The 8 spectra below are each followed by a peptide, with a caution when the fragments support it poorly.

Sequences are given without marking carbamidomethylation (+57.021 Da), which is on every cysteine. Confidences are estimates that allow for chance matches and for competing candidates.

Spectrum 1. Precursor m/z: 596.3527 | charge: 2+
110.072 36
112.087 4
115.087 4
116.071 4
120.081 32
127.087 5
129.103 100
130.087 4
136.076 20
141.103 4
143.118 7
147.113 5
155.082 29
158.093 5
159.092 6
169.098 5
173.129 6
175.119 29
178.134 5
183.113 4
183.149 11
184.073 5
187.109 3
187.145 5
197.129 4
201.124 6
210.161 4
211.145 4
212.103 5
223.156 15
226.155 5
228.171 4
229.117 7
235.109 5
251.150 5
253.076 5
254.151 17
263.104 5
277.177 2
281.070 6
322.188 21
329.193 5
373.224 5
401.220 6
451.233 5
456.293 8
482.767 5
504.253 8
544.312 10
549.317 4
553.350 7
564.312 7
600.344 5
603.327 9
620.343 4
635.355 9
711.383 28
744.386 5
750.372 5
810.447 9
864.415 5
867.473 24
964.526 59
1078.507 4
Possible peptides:
* KVPGVFIEFR: 90%
Peak assignments:
imm R-NH3 112.087
imm F 120.081
y1-NH3 158.093
y1 175.119
b2-H2O 210.161
b2-NH3 211.145
b2 228.171
int VPG 254.151
y2 322.188
int PGVF 401.220
y3 451.233
y8++ 482.767
y4 564.312
y5 711.383
y6 810.447
y7 867.473
y8 964.526

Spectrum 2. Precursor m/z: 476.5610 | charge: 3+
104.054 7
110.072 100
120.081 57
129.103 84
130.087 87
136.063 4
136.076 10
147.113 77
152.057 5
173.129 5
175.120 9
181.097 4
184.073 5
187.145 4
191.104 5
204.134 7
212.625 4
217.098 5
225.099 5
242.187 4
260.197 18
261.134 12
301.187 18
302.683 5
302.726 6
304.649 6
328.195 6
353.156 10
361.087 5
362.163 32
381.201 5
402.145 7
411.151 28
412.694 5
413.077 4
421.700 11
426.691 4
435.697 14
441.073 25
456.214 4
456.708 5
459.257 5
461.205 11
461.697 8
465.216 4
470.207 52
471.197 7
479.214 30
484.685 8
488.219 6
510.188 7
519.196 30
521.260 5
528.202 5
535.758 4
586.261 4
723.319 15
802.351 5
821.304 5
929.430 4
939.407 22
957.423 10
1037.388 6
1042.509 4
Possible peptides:
* HSRAS(+79.97)SDFSLLK: 85%
* HSRASS(+79.97)DFSLLK: 10%
Positional isomers that this scan does not fully resolve.
Peak assignments (top candidate):
imm H 110.072
imm F 120.081
y1-H2O 129.103
y1-NH3 130.087
y1 147.113
y3++ 187.145
b3++ 191.104
b2 225.099
y2-H2O 242.187
y2 260.197
b5-H3PO4++ 261.134
b6-H3PO4++ 304.649
b7-H3PO4++ 362.163
b3 381.201
b7-H2O++ 402.145
b7++ 411.151
b8-H3PO4++ 435.697
b9-H3PO4++ 479.214
b8++ 484.685
b9-H2O++ 519.196
b5-H3PO4 521.260
b9++ 528.202
b10-H3PO4++ 535.758
b7-H3PO4 723.319
b7 821.304
b9-H3PO4 957.423
b9-H2O 1037.388

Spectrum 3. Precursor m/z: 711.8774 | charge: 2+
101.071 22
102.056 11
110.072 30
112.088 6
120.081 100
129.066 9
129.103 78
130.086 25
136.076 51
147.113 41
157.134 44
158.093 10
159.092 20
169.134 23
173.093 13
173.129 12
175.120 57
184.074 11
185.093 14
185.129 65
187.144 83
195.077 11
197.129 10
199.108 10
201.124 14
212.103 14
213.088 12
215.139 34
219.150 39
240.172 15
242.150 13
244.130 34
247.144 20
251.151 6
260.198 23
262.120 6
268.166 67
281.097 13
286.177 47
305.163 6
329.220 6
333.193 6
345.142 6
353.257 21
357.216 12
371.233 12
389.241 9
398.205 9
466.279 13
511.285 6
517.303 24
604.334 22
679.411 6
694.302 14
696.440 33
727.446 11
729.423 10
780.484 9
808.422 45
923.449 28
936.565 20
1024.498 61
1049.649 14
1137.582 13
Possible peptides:
* LATITDGFSGAEIK: 99%
Peak assignments:
int GA-CO 101.071
imm E 102.056
imm F 120.081
int GA 129.066
y1-H2O 129.103
y1-NH3 130.086
y1 147.113
a2 157.134
int AT 173.093
b2 185.129
int TI-CO 187.144
int TI-H2O 197.129
int TI 215.139
y2 260.198
b3-H2O 268.166
b3 286.177
int SGAE 345.142
y3-H2O 371.233
y3 389.241
y5 517.303
y6 604.334
y8 808.422
y9 923.449
y10 1024.498
y11 1137.582

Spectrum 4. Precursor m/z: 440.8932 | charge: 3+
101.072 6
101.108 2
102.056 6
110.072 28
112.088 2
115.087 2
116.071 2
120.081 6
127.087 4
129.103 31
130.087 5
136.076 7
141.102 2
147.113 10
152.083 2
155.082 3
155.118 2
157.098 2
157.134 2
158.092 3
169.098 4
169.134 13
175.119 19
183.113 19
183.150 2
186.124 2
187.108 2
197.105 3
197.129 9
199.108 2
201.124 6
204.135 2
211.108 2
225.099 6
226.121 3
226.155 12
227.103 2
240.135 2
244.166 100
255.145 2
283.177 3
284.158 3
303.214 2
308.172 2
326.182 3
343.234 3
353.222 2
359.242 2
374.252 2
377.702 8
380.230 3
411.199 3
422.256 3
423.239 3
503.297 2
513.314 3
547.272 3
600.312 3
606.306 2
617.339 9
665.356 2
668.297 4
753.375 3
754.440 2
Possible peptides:
* (-17.03)-QVQDIHNEAKR: 99%
Peak assignments:
imm Q 101.072
imm K 101.108
imm E 102.056
imm H 110.072
imm R-NH3 112.088
y1-NH3 158.092
y1 175.119
a2 183.113
b2 211.108
y2 303.214
y3 374.252
y6++ 377.702
y4 503.297
y9-NH3++ 547.272
y5-NH3 600.312
y5 617.339

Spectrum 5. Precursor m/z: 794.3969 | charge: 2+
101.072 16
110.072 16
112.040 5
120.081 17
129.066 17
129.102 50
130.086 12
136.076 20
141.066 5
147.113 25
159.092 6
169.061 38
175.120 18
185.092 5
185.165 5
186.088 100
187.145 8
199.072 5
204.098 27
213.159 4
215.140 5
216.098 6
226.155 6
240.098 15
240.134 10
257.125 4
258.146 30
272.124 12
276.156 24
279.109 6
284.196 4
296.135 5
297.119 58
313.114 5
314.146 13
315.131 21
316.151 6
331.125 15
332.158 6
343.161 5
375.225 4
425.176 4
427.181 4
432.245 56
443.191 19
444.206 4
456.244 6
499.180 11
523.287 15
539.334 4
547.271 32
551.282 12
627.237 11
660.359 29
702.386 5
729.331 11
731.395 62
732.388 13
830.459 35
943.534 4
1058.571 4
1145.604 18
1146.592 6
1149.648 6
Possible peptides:
* (+42.01)-SGQQSDIVALDGVEK: 99%
Peak assignments:
imm Q 101.072
y1-H2O 129.102
y1-NH3 130.086
y1 147.113
b2-H2O 169.061
int IV-CO 185.165
int GQ 186.088
int IV 213.159
int QS 216.098
int QQ 257.125
y2-H2O 258.146
int DGV 272.124
y2 276.156
int IVA 284.196
b3-H2O 297.119
int QSD-H2O 313.114
int GQQ 314.146
b3 315.131
int SDI 316.151
int QSD 331.125
y3 375.225
b4-H2O 425.176
y4 432.245
b4 443.191
int QSDI 444.206
y5 547.271
b6-H2O 627.237
y6 660.359
y7 731.395
y8 830.459
y9 943.534
y10 1058.571
y11 1145.604

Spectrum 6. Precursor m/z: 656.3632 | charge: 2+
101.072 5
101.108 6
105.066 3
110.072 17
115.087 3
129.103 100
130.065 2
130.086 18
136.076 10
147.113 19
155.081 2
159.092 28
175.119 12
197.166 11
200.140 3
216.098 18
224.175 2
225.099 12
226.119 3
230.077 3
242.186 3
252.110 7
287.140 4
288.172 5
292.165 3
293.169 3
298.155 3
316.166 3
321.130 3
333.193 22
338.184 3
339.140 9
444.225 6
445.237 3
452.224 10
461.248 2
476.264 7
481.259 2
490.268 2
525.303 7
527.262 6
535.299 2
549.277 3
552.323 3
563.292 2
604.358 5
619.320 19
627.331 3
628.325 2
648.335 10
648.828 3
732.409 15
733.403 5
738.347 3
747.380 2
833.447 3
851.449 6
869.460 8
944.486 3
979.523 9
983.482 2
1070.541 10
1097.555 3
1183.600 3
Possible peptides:
* KISNHLGTQWK: 99%
Peak assignments:
imm Q 101.072
a1 101.108
imm H 110.072
y1-H2O 129.103
y1-NH3 130.086
y1 147.113
imm W 159.092
b2-H2O 224.175
b2 242.186
int NH 252.110
y2-NH3 316.166
int SNH-H2O 321.130
y2 333.193
int SNH 339.140
y3-NH3 444.225
int ISNH 452.224
y3 461.248
b9-H2O++ 481.259
b9++ 490.268
y9-NH3++ 527.262
b5-NH3 563.292
y5 619.320
y6 732.409
b7-NH3 733.403
b8-H2O 833.447
y7-H2O 851.449
y7 869.460
b9 979.523
y9 1070.541
y10 1183.600

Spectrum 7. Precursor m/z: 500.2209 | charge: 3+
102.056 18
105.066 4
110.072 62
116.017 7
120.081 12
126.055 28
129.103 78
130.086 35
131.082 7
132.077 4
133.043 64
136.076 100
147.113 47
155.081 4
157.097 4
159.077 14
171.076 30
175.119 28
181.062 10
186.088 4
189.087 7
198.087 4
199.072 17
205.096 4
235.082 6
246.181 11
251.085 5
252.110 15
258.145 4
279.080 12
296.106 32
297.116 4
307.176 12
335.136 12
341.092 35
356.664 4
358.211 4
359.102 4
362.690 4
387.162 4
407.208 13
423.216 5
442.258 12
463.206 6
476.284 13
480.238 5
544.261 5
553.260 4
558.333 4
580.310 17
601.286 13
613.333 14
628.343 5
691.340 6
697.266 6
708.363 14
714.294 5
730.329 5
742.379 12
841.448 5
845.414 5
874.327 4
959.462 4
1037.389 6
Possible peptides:
* ESCYNHQGNYVK: 90%
Peak assignments:
a1 102.056
imm H 110.072
y1-H2O 129.103
y1-NH3 130.086
imm C(cam) 133.043
imm Y 136.076
y1 147.113
a2 189.087
b2-H2O 199.072
y2 246.181
int GNY 335.136
b3-H2O 359.102
y7++ 423.216
y8++ 480.238
y9-NH3++ 553.260
y5 580.310
y6-NH3 691.340
y6 708.363
y7 845.414
y8 959.462

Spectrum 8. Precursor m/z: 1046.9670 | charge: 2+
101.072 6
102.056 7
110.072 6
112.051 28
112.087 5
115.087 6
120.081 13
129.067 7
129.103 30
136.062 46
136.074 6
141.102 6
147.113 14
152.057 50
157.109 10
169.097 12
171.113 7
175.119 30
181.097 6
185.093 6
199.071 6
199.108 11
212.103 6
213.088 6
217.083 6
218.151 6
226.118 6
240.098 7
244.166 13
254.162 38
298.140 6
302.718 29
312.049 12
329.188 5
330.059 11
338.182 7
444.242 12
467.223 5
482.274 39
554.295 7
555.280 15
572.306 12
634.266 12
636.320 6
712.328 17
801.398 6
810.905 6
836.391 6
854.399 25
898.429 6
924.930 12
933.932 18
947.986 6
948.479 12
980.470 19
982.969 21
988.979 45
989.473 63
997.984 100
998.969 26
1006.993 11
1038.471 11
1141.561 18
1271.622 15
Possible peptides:
* RPLDESSS(+79.97)PSRNDQPEAK: 55%
* RPLDES(+79.97)SSPSRNDQPEAK: 20%
* RPLDESS(+79.97)SPSRNDQPEAK: 10%
Positional isomers that this scan does not fully resolve.
Peak assignments (top candidate):
imm Q 101.072
imm E 102.056
imm R-NH3 112.087
y1-H2O 129.103
y1 147.113
y2 218.151
b2 254.162
int PEA 298.140
y4 444.242
b4 482.274
y5-H2O 554.295
y5-NH3 555.280
y5 572.306
b13-H3PO4++ 712.328
b8-H3PO4 854.399
b17-H3PO4++ 924.930
prec-H3PO4++ 997.984
y10 1141.561

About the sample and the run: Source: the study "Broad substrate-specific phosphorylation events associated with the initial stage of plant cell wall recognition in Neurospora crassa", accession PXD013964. The sample was prepared from Neurospora crassa. Digested with trypsin. Data were collected on Q Exactive.